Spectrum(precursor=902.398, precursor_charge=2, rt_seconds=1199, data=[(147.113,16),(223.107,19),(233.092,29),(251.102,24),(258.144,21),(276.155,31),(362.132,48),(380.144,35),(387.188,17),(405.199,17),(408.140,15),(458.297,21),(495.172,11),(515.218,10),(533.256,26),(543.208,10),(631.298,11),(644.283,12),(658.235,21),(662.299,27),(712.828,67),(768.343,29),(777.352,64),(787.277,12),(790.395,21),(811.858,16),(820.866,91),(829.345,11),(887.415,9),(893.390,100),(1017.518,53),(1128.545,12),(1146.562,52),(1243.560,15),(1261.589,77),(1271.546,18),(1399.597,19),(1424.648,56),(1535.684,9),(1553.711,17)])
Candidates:
#1 YSEYDEINKEQEEK: 99%
Mods: none
Intensity explained: 95%
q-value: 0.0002
Measured neutral mass: 1802.781 Da
Peak identities:
y1 +K: 147.113
y2 +E: 276.155
y3 +E: 405.199
y4 +Q: 533.256
y5 +E: 662.299
y6 +K: 790.395
y8 +IN: 1017.518
y9 +E: 1146.562
y10 +D: 1261.589
y10^2: 631.298
y11 +Y: 1424.648
y11^2: 712.828
y12^2 +E: 777.352
y13^2 +S: 820.866
b2 +YS: 251.102
b3 +E: 380.144
b4 +Y: 543.208
b5 +D: 658.235
b6 +E: 787.277
b10: 1271.546
b11 +Q: 1399.597
b13^2 +EE: 829.345
y2-H2O: 258.144
y3-H2O: 387.188
y5-H2O: 644.283
y7-NH3: 887.415
y9-H2O: 1128.545
y12-H2O: 1535.684
y12-H2O^2: 768.343
y13-H2O^2: 811.858
b2-H2O: 233.092
b3-H2O: 362.132
a2: 223.107
parent-H2O^2: 893.390
internal EYD: 408.140
internal SEYD: 495.172

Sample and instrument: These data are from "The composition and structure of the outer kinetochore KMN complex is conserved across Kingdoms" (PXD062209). Organism: Arabidopsis thaliana. Conditions of this sample: material: cell suspension culture; extract: GSrhino affinity purification, on-bead digest. Proteins were cut into peptides with trypsin. MS used: Q Exactive.